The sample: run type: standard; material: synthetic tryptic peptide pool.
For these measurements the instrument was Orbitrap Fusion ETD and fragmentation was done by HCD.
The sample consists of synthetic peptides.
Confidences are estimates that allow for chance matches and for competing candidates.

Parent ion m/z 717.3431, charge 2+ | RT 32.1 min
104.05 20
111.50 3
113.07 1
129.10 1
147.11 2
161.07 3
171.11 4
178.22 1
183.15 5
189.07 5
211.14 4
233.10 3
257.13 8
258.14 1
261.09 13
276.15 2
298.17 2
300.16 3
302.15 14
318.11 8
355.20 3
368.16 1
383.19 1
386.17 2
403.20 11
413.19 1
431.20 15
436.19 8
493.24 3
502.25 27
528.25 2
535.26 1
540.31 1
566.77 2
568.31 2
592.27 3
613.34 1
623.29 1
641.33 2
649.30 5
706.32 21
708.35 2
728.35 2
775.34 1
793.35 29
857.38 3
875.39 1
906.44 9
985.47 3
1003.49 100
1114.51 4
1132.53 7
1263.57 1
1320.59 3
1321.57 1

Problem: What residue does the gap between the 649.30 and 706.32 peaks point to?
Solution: Observed 57.02, residue mass 57.02, matched to glycine (G).

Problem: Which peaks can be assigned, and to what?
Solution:
  104.05 immonium M
  129.10 y1-H2O
  147.11 y1
  161.07 internal GM-CO
  171.11 b2
  183.15 internal PL-CO
  189.07 internal GM
  211.14 internal PL
  233.10 internal ME-CO
  258.14 y2-H2O
  261.09 internal ME
  276.15 y2
  298.17 internal PLS
  302.15 b3
  318.11 internal GME
  355.20 internal PLSG
  403.20 a4
  413.19 b4-H2O
  431.20 b4
  436.19 y3
  493.24 y10-H2O 2+
  502.25 y10 2+
  528.25 b5
  535.26 y4
  566.77 y11 2+
  592.27 y5
  613.34 a6
  623.29 y12-H2O 2+
  641.33 b6
  649.30 y6
  706.32 y7
  775.34 y8-H2O
  793.35 y8
  906.44 y9
  985.47 y10-H2O
  1003.49 y10
  1114.51 y11-H2O
  1132.53 y11
  1263.57 y12
  1320.59 y13

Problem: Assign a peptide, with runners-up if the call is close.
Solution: LGMEPLSGGGVC[Carbamidomethyl]EK (0.99)

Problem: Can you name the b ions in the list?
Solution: b2, b3, b4, b5 and b6.

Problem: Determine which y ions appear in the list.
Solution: y1, y2, y3, y4, y5, y6, y7, y8, y9, y10, y11, y12 and y13.

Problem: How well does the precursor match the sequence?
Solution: Calculation gives m/z 717.3418, hence an error of +1.8 ppm.